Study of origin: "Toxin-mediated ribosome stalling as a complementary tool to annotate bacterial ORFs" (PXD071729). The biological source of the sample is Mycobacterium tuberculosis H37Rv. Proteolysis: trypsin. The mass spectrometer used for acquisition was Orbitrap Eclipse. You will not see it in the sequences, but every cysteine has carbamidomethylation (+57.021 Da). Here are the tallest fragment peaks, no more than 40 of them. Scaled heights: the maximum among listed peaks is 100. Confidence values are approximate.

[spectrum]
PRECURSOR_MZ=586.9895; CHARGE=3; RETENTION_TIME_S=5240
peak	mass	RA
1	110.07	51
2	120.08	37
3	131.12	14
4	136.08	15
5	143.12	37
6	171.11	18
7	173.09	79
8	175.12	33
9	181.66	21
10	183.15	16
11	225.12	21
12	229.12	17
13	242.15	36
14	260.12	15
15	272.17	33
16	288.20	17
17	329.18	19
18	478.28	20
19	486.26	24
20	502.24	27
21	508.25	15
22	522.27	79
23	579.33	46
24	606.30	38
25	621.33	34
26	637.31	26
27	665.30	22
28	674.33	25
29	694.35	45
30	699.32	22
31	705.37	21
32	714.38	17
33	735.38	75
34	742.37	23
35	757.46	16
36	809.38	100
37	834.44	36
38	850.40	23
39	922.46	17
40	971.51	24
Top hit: GLSIGIVGATGQVGQVM[Oxidation]R, probability 60%; something else, probability 40%
Neutral mass: 1757.947 Da
Assignments:
606.30 y5
143.12 a2
175.12 y1
705.37 y6
171.11 b2